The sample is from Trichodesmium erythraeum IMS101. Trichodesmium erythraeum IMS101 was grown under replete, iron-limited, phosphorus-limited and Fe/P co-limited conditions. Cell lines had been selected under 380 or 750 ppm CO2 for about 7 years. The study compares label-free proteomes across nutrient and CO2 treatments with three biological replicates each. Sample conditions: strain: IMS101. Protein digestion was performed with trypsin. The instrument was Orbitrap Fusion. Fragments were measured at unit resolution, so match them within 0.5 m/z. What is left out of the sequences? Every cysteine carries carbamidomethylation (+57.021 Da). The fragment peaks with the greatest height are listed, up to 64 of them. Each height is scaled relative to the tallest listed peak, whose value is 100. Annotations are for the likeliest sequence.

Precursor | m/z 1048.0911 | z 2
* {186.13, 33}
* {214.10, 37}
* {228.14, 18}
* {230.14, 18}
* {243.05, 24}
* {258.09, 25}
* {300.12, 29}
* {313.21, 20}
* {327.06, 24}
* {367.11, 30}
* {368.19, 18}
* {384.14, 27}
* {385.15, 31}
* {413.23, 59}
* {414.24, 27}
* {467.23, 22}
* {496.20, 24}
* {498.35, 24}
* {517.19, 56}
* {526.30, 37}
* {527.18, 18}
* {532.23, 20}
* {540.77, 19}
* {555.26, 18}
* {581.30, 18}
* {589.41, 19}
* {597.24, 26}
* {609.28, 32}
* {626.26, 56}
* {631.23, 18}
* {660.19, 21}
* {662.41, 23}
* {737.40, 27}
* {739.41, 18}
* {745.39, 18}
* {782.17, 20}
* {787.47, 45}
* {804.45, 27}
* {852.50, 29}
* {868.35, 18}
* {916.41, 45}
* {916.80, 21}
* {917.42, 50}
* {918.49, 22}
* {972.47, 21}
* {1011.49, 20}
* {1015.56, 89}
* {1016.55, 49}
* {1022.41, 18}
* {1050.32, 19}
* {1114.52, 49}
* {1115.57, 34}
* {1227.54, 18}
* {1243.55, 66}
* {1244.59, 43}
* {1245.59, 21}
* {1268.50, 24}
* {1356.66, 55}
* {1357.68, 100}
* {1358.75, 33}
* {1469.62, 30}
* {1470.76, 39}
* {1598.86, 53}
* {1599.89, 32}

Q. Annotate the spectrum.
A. y5 517.19, y8 +QAA 787.47, y9 +E 916.41, y10 +V 1015.56, y11 +V 1114.52, y12 +E 1243.55, y13 +I 1356.66, y14 +I 1469.62, y15 +E 1598.86, b2 +NV 214.10, b3 +I 327.06, b4 +G 384.14, b6 +LE 626.26, b7 +I 739.41, b8 +I 852.50, y2-H2O 228.14, b4-NH3 367.11, b6-NH3 609.28, a2 186.13, y10 isotope 1016.55, y11 isotope 1115.57, y12 isotope 1244.59, y15 isotope 1599.89

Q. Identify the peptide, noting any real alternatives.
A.
1. NVIGLEIIEVVEQAAIASAR [99%]

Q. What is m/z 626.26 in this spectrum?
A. It is b6 at m/z 626.26: the first 6 residues (NVIGLE), charge 1+.

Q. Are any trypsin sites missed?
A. Count: 0.

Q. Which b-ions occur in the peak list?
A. b2, b3, b4, b6, b7 and b8.